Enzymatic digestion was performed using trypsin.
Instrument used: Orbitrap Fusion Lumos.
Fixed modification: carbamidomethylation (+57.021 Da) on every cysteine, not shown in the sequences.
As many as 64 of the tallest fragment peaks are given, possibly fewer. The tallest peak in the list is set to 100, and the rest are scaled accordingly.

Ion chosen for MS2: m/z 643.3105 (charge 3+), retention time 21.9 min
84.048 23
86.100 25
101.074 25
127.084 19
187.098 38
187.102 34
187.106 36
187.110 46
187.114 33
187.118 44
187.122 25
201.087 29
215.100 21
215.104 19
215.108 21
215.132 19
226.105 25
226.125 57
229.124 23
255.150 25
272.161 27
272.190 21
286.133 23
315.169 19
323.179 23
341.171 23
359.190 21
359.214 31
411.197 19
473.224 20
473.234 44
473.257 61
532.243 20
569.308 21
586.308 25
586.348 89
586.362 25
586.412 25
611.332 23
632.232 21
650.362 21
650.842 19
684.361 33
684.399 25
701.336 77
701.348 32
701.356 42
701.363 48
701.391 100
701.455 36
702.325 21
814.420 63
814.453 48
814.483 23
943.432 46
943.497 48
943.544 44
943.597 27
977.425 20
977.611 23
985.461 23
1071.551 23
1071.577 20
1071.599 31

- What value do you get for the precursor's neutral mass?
  1926.910 Da, from (m/z − 1.00728) × 3.

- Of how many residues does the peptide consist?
  Number of residues: 17.

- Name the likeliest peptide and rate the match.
  DVAECGPQQELDLNSPR - almost certain, 99%

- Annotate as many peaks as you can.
  586.348 is y5; 473.257 is y4; 943.497 is y8; 814.453 is y7; 701.356 is y6; 187.106 is a2; 684.361 is y6-NH3; 359.214 is y3; 272.161 is y2; 86.100 is immonium L/I; 101.074 is immonium Q; 255.150 is y2-NH3; 84.048 is immonium E-H2O; 1071.551 is y9; 286.133 is b3; 569.308 is y5-NH3; 632.232 is b6; 411.197 is int. GPQQ; 215.104 is b2; 315.169 is int. LNS

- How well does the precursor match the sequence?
  The expected m/z is 643.2987, making the error +18.4 ppm.

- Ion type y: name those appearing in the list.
  y2, y3, y4, y5, y6, y7, y8 and y9.